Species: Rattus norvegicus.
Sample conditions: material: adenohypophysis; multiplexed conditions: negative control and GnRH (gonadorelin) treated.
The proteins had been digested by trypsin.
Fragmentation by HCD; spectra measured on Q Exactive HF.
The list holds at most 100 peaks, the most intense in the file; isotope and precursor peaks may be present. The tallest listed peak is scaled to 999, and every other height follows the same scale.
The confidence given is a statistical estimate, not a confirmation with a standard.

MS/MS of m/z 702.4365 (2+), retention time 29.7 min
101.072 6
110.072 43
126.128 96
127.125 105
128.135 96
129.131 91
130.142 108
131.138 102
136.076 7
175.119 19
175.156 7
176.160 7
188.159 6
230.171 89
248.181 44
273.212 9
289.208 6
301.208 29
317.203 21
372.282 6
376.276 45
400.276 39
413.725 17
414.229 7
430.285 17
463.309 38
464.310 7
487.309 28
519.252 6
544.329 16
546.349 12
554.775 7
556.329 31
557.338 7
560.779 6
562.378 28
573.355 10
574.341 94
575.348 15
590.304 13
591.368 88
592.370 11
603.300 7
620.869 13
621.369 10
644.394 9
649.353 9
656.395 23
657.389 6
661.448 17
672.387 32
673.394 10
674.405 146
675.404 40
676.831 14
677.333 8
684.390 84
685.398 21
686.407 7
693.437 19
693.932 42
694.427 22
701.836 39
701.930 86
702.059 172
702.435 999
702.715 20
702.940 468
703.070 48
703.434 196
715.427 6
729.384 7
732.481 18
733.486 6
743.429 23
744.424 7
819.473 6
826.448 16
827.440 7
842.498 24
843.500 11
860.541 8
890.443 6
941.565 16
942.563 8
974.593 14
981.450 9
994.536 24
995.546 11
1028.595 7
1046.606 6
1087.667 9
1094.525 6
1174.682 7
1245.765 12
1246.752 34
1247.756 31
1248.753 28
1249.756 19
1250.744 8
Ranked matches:
1) (tmt)-SLNQAVVSK(tmt) (99%)
Mods: a TMT 6/10/11-plex tag on the N-terminus and a TMT 6/10/11-plex tag on K9 | Theoretical neutral mass: 1402.8550 Da | Error: +2.5 ppm | Matched intensity: 59% | Source protein: COP9 signalosome complex subunit 2 (Cops2, P61203) | Protein positions: 433-441 | Species: Rattus norvegicus | Measured neutral mass: 1402.858 Da | Residues whose order the peaks leave open: none
Fragment ions: imm Q (101.07), tag reporter (126.13), tag reporter (127.13), tag reporter (128.14), tag reporter (129.13), tag reporter (130.14), tag reporter (131.14), tag ion (230.17), a1 (289.21), b1 (317.20), y1 (376.28), b2 (430.29), y2 (463.31), y2 13C (464.31), b3 (544.33), y3 (562.38), a4 (644.39), y4 (661.45), b4 (672.39), b4 13C (673.39), p-H2O++ (693.44), p-NH3++ (693.93), p++ (702.44), p++ 13C (702.94), a5 (715.43), y5 (732.48), y5 13C (733.49), b5 (743.43), b6 (842.50), b6 13C (843.50), y6 (860.54), b7 (941.57), b7 13C (942.56), y7 (974.59), b8 (1028.60), y8 (1087.67)